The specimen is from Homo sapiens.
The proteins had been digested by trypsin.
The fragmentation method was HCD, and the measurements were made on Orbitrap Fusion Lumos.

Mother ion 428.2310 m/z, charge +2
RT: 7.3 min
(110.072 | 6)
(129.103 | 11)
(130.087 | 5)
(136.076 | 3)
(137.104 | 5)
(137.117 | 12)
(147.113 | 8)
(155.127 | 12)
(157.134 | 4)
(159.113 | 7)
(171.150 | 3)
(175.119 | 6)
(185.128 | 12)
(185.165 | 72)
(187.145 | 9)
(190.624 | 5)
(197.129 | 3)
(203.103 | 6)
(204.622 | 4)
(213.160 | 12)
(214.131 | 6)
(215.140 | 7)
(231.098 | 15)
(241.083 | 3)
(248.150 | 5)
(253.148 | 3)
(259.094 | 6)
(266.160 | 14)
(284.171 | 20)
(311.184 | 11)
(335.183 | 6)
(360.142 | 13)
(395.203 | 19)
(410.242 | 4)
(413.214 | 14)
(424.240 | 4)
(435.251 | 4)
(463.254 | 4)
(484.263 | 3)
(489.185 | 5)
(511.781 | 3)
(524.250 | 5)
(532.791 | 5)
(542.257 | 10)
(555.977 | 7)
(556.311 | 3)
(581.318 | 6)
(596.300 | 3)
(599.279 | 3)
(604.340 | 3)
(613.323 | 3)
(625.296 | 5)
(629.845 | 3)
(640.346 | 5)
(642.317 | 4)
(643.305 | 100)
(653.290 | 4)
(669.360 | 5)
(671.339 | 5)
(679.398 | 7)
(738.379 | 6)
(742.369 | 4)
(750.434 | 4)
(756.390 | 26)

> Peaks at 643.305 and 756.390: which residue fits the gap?
Between the peaks lies a gap of 113.085, matching leucine or isoleucine (L/I), for which the residue mass is 113.084.

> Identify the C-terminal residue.
K, lysine.

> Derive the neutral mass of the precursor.
854.447 Da, where the mass equals 2 times (m/z − 1.00728).

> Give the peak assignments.
155.13 y1
284.17 y2
413.21 y3
542.26 y4
643.31 y5
756.39 y6
213.16 b2
137.12 y1-H2O
266.16 y2-H2O
395.20 y3-H2O
524.25 y4-H2O
625.30 y5-H2O
738.38 y6-H2O
185.17 a2
187.15 internal IT-CO
197.13 internal IT-H2O
203.10 internal TE-CO
215.14 internal IT
231.10 internal TE
241.08 internal EE-H2O
259.09 internal EE
360.14 internal TEE
489.19 internal TEEE

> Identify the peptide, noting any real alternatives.
VITEEEK[Label:13C(6)15N(2)]
Certainty: confident
Other candidates: none found

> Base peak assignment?
What appears at m/z 643.305 is y5, namely the last 5 residues (TEEEK), charge 1+.

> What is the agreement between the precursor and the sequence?
Since the calculated m/z is 428.2311, the error works out to -0.3 ppm.

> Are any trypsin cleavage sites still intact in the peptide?
Missed sites: 0.

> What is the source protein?
Large ribosomal subunit protein eL13 (RPL13, P26373), residues 168 to 174 (shared; other genes: 1).